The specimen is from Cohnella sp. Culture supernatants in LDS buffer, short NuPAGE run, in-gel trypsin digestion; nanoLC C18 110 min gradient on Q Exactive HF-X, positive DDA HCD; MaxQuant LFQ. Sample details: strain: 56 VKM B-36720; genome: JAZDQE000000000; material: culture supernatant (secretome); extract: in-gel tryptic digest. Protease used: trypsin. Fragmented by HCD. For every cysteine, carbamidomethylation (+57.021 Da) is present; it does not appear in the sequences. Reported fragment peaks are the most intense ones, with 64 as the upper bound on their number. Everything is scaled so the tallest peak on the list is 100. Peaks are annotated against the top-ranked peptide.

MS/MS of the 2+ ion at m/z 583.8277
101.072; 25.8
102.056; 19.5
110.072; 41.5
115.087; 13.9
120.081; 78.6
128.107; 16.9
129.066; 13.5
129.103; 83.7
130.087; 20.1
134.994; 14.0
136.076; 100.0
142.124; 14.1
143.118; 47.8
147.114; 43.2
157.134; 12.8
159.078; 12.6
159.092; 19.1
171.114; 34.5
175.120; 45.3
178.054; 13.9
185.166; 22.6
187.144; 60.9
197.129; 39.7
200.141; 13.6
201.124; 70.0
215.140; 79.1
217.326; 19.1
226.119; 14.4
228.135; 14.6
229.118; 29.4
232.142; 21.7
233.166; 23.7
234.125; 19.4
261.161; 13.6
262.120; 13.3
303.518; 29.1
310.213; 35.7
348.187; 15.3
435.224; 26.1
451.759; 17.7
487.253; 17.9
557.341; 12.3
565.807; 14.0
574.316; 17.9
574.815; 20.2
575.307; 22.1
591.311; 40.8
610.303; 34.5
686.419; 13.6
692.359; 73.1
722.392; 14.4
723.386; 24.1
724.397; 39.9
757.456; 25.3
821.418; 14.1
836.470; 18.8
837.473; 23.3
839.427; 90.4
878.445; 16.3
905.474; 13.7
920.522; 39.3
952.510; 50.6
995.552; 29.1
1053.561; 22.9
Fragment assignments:
ion	m/z
y1 +K	147.114
y4 +GSG	348.187
y5 +S	435.224
y7 +GV	591.311
y8 +T	692.359
y9 +F	839.427
y10 +I	952.510
y11 +T	1053.561
b2 +IT	215.140
y1-H2O	129.103
y1-NH3	130.087
y9-H2O	821.418
b2-H2O	197.129
b3-H2O	310.213
a2	187.144
precursor-H2O(2+)	574.815
precursor-NH3(2+)	575.307
imm F	120.081
Peptide candidates:
1) ITIFTGVSGSGK 99%
Modifications: none
Elemental formula: C52H87N13O17
Precursor mass error: +5.6 ppm
Intensity explained: 42%
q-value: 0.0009
Order not shown by the fragments: G6-V7, G9-G11